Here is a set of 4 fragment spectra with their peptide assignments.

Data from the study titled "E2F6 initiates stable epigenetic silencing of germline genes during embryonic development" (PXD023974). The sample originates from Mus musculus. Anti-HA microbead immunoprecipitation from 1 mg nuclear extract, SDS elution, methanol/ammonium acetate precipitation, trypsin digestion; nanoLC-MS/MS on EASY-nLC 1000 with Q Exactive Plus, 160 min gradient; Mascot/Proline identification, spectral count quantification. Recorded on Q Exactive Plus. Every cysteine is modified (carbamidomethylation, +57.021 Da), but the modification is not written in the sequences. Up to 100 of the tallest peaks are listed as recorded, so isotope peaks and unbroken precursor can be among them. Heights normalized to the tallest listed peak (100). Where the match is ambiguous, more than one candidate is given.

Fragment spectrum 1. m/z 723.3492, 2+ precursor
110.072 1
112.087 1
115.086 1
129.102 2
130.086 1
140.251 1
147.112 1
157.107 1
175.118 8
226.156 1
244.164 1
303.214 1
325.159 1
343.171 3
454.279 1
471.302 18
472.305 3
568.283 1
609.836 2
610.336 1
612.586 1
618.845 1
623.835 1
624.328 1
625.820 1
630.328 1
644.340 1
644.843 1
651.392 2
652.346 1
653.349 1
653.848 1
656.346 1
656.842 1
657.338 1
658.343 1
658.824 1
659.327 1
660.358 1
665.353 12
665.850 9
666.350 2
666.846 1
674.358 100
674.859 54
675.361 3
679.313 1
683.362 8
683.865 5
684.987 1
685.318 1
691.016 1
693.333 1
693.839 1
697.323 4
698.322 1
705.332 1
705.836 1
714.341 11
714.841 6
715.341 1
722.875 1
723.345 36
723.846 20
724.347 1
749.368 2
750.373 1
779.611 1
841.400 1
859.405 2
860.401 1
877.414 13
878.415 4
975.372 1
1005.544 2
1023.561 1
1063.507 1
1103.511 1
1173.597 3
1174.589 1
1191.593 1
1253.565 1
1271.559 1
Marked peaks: 175.118 y1 | 303.214 y2 | 471.302 y4 | 749.368 y6 | 1103.511 y9 | 658.824 y11(2+) | 343.171 b3 | 568.283 b5 | 697.323 b6 | 157.107 y1-18 | 454.279 y4-17 | 651.392 y6-98 | 1005.544 y9-98 | 609.836 y11-98(2+) | 325.159 b3-18 | 679.313 b6-18 | 877.414 b8-98 | 1173.597 b11-98 | 1253.565 b11-18 | 674.358 precursor-98(2+) | 714.341 precursor-18(2+) | 723.345 precursor(2+) | 112.087 imm R-17 | 472.305 y4 M+1 | 610.336 y11-98(2+) M+1 | 659.327 y11(2+) M+1 | 674.859 precursor-98(2+) M+1 | 675.361 precursor-98(2+) M+2 | 698.322 b6 M+1 | 714.841 precursor-18(2+) M+1 | 715.341 precursor-18(2+) M+2 | 723.846 precursor(2+) M+1 | 724.347 precursor(2+) M+2 | 750.373 y6 M+1 | 878.415 b8-98 M+1 | 1174.589 b11-98 M+1
Leading candidate: EGRPQEPT[+79.9663]PAKR [99%]
Observed mass: 1444.684 Da

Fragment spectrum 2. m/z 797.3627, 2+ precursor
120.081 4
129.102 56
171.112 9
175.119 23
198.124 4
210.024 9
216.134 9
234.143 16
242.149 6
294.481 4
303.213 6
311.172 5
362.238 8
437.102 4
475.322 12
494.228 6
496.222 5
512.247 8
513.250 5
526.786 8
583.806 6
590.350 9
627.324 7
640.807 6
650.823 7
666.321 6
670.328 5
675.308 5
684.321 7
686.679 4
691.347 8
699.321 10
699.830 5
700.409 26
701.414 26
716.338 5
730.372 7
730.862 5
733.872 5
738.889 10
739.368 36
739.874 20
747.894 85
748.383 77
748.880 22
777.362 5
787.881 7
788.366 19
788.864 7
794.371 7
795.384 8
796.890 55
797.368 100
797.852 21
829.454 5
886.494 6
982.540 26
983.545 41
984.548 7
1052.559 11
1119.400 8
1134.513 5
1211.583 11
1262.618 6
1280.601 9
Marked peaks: 234.143 y2 | 362.238 y3 | 475.322 y4 | 590.350 y5 | 1211.583 y11 | 216.134 b2 | 1119.400 b10 | 129.102 y1-18 | 1280.601 y12-98 | 640.807 y12-98(2+) | 684.321 y13-98(2+) | 198.124 b2-18 | 1134.513 b11-98 | 1262.618 b12-98 | 675.308 b13-98(2+) | 748.383 precursor-98(2+) | 788.366 precursor-18(2+) | 797.368 precursor(2+) | 120.081 imm F | 748.880 precursor-98(2+) M+1 | 788.864 precursor-18(2+) M+1
Leading candidate: KSS[+79.9663]FSNSADDIKSK [85%]; alternatively KS[+79.9663]SFSNSADDIKSK [5%]
Observed mass: 1592.711 Da

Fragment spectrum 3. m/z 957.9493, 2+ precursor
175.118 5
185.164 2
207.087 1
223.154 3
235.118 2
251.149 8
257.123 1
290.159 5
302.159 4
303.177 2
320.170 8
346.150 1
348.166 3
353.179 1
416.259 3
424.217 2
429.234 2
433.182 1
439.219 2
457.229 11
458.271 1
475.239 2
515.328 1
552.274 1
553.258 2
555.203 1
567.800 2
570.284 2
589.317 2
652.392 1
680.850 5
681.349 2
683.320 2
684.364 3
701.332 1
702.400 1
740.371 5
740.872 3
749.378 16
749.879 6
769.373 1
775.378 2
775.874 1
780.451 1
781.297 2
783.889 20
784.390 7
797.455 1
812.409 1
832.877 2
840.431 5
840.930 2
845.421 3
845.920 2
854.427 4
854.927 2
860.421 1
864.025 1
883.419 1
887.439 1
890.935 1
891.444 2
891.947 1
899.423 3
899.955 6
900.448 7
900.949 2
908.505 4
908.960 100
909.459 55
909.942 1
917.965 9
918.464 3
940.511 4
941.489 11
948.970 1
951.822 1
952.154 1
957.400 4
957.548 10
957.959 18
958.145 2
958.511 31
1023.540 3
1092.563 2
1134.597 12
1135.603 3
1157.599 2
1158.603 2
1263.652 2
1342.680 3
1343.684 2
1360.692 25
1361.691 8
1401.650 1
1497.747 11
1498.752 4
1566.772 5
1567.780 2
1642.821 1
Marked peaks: 175.118 y1 | 303.177 y2 | 416.259 y3 | 515.328 y4 | 652.392 y5 | 780.451 y6 | 908.505 y7 | 1134.597 y9 | 567.800 y9(2+) | 1263.652 y10 | 1360.692 y11 | 680.850 y11(2+) | 1497.747 y12 | 749.378 y12(2+) | 832.877 y13(2+) | 251.149 b2 | 555.203 b4 | 781.297 b6 | 1342.680 y11-18 | 740.371 y12-18(2+) | 1566.772 y13-98 | 783.889 y13-98(2+) | 840.431 y14-98(2+) | 320.170 b3-98 | 457.229 b4-98 | 683.320 b6-98 | 1401.650 b12-98 | 701.332 b12-98(2+) | 223.154 a2 | 908.960 precursor-98(2+) | 957.959 precursor(2+) | 235.118 int. HP | 257.123 int. QQ | 681.349 y11(2+) M+1 | 740.872 y12-18(2+) M+1 | 749.879 y12(2+) M+1 | 784.390 y13-98(2+) M+1 | 840.930 y14-98(2+) M+1 | 909.459 precursor-98(2+) M+1 | 1135.603 y9 M+1 | 1343.684 y11-18 M+1 | 1361.691 y11 M+1 | 1498.752 y12 M+1 | 1567.780 y13-98 M+1
Leading candidate: HLS[+79.9663]HPEPEQQHVIQR [99%]
Observed mass: 1913.884 Da

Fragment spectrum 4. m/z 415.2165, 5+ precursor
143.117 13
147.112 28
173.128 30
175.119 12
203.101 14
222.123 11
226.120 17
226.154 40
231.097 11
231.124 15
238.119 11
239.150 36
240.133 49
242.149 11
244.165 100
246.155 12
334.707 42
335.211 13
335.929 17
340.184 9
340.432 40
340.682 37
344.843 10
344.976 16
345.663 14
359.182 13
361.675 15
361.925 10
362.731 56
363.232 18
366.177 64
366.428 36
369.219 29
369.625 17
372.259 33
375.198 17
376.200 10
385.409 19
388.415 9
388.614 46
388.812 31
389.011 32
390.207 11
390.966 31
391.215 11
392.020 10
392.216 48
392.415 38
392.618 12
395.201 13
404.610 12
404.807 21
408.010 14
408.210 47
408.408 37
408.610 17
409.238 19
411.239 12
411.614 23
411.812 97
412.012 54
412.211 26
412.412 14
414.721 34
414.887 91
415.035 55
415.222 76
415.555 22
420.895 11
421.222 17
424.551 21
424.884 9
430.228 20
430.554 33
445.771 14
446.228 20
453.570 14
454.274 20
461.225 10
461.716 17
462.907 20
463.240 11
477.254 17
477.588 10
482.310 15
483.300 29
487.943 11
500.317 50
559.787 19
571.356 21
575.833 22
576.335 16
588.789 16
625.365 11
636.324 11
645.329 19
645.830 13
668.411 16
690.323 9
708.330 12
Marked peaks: 147.112 y1 | 244.165 y2 | 372.259 y3 | 500.317 y4 | 571.356 y5 | 668.411 y6 | 334.707 y6(2+) | 226.154 y2-18 | 482.310 y4-18 | 242.149 y4-17(2+) | 369.219 y7-98(2+) | 454.274 y9-98(2+) | 575.833 y11-98(2+) | 625.365 y12-98(2+) | 239.150 b2-18 | 240.133 b2-17 | 477.254 b4-18 | 708.330 b6-17 | 461.225 b8-18(2+) | 461.716 b8-17(2+) | 411.614 precursor-18(5+) | 411.812 precursor-17(5+) | 415.222 precursor(5+) | 335.211 y6(2+) M+1 | 412.012 precursor-17(5+) M+1 | 412.211 precursor-17(5+) M+2 | 412.412 precursor-17(5+) M+3 | 576.335 y11-98(2+) M+1
Leading candidate: QKHTETVDKGLS[+79.9663]PAQKPK [99%]
Observed mass: 2071.046 Da